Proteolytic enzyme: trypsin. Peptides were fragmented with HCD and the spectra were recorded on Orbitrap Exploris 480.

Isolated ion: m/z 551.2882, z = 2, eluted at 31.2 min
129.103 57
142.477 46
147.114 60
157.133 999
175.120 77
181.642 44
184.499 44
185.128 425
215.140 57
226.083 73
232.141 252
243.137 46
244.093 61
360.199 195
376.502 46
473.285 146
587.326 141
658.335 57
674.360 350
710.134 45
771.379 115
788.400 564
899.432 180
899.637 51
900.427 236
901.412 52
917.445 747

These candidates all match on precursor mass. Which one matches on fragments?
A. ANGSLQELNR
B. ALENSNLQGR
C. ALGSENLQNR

It is B, ALENSNLQGR. Totals of matched b and y ions: 1 for A, 9 for B and 3 for C.

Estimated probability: 0.99
Labelled peaks: y1 175.120, y2 232.141, y3 360.199, y4 473.285, y5 587.326, y6 674.360, y7 788.400, y8 917.445, b2 185.128, y7-NH3 771.379, y8-H2O 899.432, y8-NH3 900.427, a2 157.133, int(LE-CO) 215.140, int(EN-H2O) 226.083, int(LE) 243.137, int(EN) 244.093